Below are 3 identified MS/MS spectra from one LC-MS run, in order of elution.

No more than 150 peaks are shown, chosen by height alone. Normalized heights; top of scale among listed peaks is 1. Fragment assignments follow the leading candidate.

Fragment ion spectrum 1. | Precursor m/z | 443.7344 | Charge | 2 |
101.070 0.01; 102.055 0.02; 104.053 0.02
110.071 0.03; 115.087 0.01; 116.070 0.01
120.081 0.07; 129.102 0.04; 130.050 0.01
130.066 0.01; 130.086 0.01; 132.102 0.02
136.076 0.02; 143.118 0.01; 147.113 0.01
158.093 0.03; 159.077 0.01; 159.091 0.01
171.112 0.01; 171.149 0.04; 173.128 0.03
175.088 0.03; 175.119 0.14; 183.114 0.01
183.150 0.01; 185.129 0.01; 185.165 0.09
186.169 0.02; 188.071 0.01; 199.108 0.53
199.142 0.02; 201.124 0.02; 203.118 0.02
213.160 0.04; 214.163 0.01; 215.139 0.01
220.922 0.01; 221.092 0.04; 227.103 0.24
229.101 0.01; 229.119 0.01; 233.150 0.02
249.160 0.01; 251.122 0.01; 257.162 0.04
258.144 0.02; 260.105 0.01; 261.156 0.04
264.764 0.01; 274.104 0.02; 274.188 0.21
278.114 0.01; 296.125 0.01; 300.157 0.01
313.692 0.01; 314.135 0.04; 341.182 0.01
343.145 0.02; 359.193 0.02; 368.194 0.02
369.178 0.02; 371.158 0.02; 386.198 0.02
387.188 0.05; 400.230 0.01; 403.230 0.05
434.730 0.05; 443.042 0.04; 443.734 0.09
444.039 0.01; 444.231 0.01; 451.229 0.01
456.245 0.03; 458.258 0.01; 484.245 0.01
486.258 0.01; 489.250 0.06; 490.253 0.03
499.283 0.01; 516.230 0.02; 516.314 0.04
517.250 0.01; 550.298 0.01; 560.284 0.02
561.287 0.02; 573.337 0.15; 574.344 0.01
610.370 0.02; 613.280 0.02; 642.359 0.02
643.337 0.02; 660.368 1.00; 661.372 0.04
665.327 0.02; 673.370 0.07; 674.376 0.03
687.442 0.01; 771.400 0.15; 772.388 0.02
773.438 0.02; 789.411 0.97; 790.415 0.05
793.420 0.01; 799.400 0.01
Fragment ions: 175.12 y1 +R, 274.19 y2 +V, 403.23 y3 +E, 516.31 y4 +L, 573.34 y5 +G, 660.37 y6 +S, 789.41 y7 +E, 227.10 b2 +PE, 314.14 b3 +S, 371.16 b4 +G, 484.25 b5 +L, 613.28 b6 +E, 158.09 y1-NH3, 257.16 y2-NH3, 499.28 y4-NH3, 642.36 y6-H2O, 643.34 y6-NH3, 771.40 y7-H2O, 772.39 y7-NH3, 296.13 b3-H2O, 199.11 a2, 456.25 a5, 434.73 precursor-H2O²⁺, 443.73 precursor²⁺, 143.12 internal-GL-CO, 171.11 internal-GL, 201.12 internal-EV-CO, 229.12 internal-EV, 258.14 internal-SGL, 274.10 internal-ESG, 300.16 internal-GLE, 387.19 internal-ESGL, 102.06 Imm-E, 574.34 y5 13C, 661.37 y6 13C, 790.42 y7 13C
Proposed sequence: PESGLEVR - 99%
Observed mass: 885.454 Da; Peptide ends: one end was not made by the enzyme

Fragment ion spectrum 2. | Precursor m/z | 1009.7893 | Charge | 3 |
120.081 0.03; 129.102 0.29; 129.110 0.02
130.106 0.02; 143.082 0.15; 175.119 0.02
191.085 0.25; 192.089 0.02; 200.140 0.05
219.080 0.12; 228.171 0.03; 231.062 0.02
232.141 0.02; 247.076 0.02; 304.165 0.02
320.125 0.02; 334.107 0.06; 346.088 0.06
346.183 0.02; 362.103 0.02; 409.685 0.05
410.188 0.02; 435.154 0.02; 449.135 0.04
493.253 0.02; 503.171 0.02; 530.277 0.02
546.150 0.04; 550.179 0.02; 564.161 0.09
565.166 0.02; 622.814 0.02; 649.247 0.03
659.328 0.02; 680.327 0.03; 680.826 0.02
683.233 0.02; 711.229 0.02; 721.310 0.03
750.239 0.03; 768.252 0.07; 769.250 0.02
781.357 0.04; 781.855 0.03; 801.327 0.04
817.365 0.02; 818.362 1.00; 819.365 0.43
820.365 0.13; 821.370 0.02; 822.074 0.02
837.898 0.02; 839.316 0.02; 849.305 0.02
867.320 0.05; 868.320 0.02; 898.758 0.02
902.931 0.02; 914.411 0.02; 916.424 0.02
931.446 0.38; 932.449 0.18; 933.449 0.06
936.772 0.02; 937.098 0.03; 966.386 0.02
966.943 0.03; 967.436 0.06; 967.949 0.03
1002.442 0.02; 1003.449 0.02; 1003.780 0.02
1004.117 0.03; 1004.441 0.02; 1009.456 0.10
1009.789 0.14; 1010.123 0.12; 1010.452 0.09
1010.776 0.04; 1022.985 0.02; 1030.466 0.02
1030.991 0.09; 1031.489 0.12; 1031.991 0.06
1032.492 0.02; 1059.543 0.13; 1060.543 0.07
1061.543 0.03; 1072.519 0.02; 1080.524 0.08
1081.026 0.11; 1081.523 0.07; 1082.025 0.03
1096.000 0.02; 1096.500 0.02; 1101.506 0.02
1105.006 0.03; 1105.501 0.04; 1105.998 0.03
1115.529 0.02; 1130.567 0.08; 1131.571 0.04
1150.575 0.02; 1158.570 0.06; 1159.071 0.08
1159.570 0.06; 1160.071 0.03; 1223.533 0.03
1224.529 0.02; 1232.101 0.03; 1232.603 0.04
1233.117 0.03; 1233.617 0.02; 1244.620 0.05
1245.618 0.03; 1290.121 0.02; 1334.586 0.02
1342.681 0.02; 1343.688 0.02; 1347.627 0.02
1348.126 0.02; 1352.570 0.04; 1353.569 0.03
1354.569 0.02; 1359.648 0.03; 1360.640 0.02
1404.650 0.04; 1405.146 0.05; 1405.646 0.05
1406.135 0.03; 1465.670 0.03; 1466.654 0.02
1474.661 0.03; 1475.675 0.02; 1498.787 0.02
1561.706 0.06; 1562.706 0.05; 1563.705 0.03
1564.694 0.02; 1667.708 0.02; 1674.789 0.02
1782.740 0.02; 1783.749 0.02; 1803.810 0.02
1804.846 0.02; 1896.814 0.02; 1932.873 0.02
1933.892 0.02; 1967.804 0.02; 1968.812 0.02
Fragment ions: 175.12 y1 +R, 232.14 y2 +G, 346.18 y3 +N, 493.25 y4 +F, 721.31 y5 +C[+125.0477], 818.36 y6 +P, 409.69 y6²⁺, 931.45 y7 +L, 1059.54 y8 +K, 530.28 y8²⁺, 1244.62 y10 +NA, 622.81 y10²⁺, 1359.65 y11 +D, 680.33 y11²⁺, 1561.71 y13 +SD, 781.36 y13²⁺, 1674.79 y14 +I, 837.90 y14²⁺, 1932.87 y16 +EE, 966.94 y16²⁺, 1030.99 y17²⁺ +K, 1080.52 y18²⁺ +V, 1158.57 y20²⁺ +GV, 1232.10 y21²⁺ +F, 1404.65 y24²⁺ +DDD, 219.08 b2 +SM, 334.11 b3 +D, 449.14 b4 +D, 564.16 b5 +D, 711.23 b6 +F, 768.25 b7 +G, 867.32 b8 +V, 966.39 b9 +V, 1223.53 b11 +KE, 1352.57 b12 +E, 1667.71 b15 +ISD, 1782.74 b16 +D, 1967.80 b18 +NA, 1105.01 b20²⁺ +KL, 546.15 b5-H2O, 750.24 b7-H2O, 849.31 b8-H2O, 1096.00 b20-H2O²⁺, 191.09 a2, 683.23 a6, 1009.46 precursor³⁺, 200.14 internal-AK, 228.17 internal-VK, 231.06 internal-DD, 247.08 internal-MD, 304.17 internal-FGV, 320.13 internal-DFG, 346.09 internal-DDD, 362.10 internal-MDD, 435.15 internal-DDFG, 120.08 Imm-F, 192.09 a2 13C, 410.19 y6²⁺ 13C, 565.17 b5 13C, 680.83 y11²⁺ 13C, 769.25 b7 13C, 781.86 y13²⁺ 13C, 819.37 y6 13C, 820.37 y6 13C2, 821.37 y6 13C3, 868.32 b8 13C, 932.45 y7 13C, 933.45 y7 13C2, 1009.79 precursor³⁺ 13C, 1010.12 precursor³⁺ 13C2, 1010.45 precursor³⁺ 13C3, 1031.49 y17²⁺ 13C, 1031.99 y17²⁺ 13C2, 1032.49 y17²⁺ 13C3, 1060.54 y8 13C, 1061.54 y8 13C2, 1081.03 y18²⁺ 13C, 1081.52 y18²⁺ 13C2, 1082.03 y18²⁺ 13C3, 1096.50 b20-H2O²⁺ 13C, 1105.50 b20²⁺ 13C, 1106.00 b20²⁺ 13C2, 1159.07 y20²⁺ 13C, 1159.57 y20²⁺ 13C2, 1160.07 y20²⁺ 13C3, 1224.53 b11 13C, 1232.60 y21²⁺ 13C, 1245.62 y10 13C, 1353.57 b12 13C, 1354.57 b12 13C2, 1360.64 y11 13C, 1405.15 y24²⁺ 13C, 1405.65 y24²⁺ 13C2, 1562.71 y13 13C, 1563.71 y13 13C2, 1783.75 b16 13C, 1933.89 y16 13C, 1968.81 b18 13C
Proposed sequence: SMDDDFGVVKEEISDDNAKLPC[+125.0477]FNGR via the M+1 peak - 90%
Observed mass: 3026.346 Da (M+1 peak)

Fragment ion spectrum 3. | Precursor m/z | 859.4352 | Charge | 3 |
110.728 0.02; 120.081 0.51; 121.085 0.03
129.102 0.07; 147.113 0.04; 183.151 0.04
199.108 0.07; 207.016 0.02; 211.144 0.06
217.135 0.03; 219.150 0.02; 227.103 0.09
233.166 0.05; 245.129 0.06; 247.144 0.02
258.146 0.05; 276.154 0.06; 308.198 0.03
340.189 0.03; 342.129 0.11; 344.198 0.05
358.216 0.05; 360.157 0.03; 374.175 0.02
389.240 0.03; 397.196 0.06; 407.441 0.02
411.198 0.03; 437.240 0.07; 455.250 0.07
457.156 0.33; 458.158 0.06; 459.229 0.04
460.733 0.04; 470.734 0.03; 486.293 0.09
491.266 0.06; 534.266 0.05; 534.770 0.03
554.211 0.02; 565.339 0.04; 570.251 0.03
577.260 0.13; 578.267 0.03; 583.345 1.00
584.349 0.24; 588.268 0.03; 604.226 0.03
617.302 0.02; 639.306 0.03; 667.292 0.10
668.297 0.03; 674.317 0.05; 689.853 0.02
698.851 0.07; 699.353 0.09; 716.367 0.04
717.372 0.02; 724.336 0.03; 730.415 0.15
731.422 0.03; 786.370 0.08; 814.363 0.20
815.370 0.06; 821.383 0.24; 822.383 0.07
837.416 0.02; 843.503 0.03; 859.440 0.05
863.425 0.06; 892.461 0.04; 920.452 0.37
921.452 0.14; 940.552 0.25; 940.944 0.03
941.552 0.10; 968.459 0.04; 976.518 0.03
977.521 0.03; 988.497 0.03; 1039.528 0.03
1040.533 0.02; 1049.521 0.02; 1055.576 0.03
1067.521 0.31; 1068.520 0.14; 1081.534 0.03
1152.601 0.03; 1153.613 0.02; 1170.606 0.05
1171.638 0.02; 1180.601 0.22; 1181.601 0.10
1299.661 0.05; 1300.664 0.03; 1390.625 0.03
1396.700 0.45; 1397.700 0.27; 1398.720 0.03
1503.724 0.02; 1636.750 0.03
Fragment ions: 147.11 y1 +K, 276.15 y2 +E, 389.24 y3 +I, 486.29 y4 +P, 583.35 y5 +P, 730.42 y6 +F, 843.50 y7 +L, 940.55 y8 +P, 1055.58 y9 +D, 1170.61 y10 +D, 1299.66 y11 +E, 1396.70 y12 +P, 698.85 y12²⁺, 577.26 b5, 674.32 b6 +P, 821.38 b7 +F, 411.20 b7²⁺, 920.45 b8 +V, 460.73 b8²⁺, 1067.52 b9 +F, 534.27 b9²⁺, 1180.60 b10 +I, 1636.75 b14, 129.10 y1-H2O, 258.15 y2-H2O, 565.34 y5-H2O, 1152.60 y10-H2O, 689.85 y12-H2O²⁺, 1049.52 b9-H2O, 1503.72 b13-H2O, 892.46 a8, 1039.53 a9, 859.44 precursor³⁺, 183.15 internal-IP-CO, 199.11 internal-PE-CO, 211.14 internal-IP, 217.14 internal-PF-CO, 219.15 internal-FV-CO, 227.10 internal-PE, 245.13 internal-PF, 247.14 internal-FV, 308.20 internal-PPI, 340.19 internal-IPE, 342.13 internal-EDP, 344.20 internal-PFV, 360.16 internal-DPF, 437.24 internal-PPIE, 457.16 internal-PEDD, 491.27 internal-PFVF, 554.21 internal-PEDDP, 667.29 internal-PEDDPL, 120.08 Imm-F, 121.09 Imm-F 13C, 458.16 internal-PEDD 13C, 534.77 b9²⁺ 13C, 578.27 b5 13C, 584.35 y5 13C, 668.30 internal-PEDDPL 13C, 699.35 y12²⁺ 13C, 731.42 y6 13C, 822.38 b7 13C, 921.45 b8 13C, 941.55 y8 13C, 1040.53 a9 13C, 1068.52 b9 13C, 1153.61 y10-H2O 13C, 1181.60 b10 13C, 1300.66 y11 13C, 1397.70 y12 13C
Proposed sequence: GFKEDPFVFIPEDDPLFPPIEK - 99%
Observed mass: 2575.284 Da; Peptide ends: one end was not made by the enzyme

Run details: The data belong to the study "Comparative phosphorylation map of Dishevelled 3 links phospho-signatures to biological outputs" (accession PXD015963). The sample derives from Homo sapiens. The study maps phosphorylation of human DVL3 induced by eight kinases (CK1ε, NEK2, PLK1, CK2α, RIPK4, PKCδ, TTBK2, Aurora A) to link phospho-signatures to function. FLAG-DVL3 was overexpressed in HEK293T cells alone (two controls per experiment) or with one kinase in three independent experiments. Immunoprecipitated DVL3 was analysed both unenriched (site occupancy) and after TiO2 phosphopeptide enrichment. The digesting enzyme was trypsin. Mass spectrometer LTQ Orbitrap Elite, fragmentation HCD.